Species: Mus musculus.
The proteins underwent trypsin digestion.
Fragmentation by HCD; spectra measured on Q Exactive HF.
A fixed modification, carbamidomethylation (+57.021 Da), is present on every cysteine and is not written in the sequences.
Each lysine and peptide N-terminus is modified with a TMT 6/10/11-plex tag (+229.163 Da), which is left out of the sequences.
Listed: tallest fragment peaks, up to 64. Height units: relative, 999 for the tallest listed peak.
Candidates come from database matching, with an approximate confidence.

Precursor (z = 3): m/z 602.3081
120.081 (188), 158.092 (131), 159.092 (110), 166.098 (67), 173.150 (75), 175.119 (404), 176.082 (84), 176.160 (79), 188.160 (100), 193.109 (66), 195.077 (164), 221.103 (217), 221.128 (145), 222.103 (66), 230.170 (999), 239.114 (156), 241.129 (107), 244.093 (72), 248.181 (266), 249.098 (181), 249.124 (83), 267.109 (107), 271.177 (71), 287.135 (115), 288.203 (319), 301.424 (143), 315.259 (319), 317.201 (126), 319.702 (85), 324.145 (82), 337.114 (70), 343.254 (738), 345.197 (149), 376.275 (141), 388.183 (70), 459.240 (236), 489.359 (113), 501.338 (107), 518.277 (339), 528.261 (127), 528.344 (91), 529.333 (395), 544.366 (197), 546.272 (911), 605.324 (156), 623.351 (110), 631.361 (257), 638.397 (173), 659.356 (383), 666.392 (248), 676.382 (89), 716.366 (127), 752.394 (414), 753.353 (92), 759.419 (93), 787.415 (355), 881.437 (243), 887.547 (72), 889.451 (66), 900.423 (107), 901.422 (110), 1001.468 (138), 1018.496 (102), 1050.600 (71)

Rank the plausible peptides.
DNSIQHEFSLTRE (near certain, 99%)

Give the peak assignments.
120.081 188 F immonium
158.092 131 ?
159.092 110 ?
166.098 67 ?
173.150 75 ?
175.119 404 ?
176.082 84 ?
176.160 79 ?
188.160 100 ?
193.109 66 ?
195.077 164 ?
221.103 217 ?
221.128 145 ?
222.103 66 ?
230.170 999 cleaved tag
239.114 156 ?
241.129 107 ?
244.093 72 ?
248.181 266 ?
249.098 181 ?
249.124 83 ?
267.109 107 ?
271.177 71 ?
287.135 115 y2-NH3
288.203 319 ?
301.424 143 ?
315.259 319 ?
317.201 126 a1
319.702 85 ?
324.145 82 ?
337.114 70 ?
343.254 738 ?
345.197 149 b1
376.275 141 ?
388.183 70 y3-NH3
459.240 236 b2
489.359 113 ?
501.338 107 ?
518.277 339 a3
528.261 127 b3-H2O
528.344 91 ?
529.333 395 ?
544.366 197 ?
546.272 911 b3
605.324 156 y5
623.351 110 ?
631.361 257 a4
638.397 173 ?
659.356 383 b4
666.392 248 ?
676.382 89 ?
716.366 127 ?
752.394 414 y6
753.353 92 ?
759.419 93 a5
787.415 355 b5
881.437 243 y7
887.547 72 ?
889.451 66 ?
900.423 107 ?
901.422 110 ?
1001.468 138 y8-NH3
1018.496 102 y8
1050.600 71 ?

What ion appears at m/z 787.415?
The identity of the m/z 787.415 peak is b5: the first 5 residues (DNSIQ), charge 1+.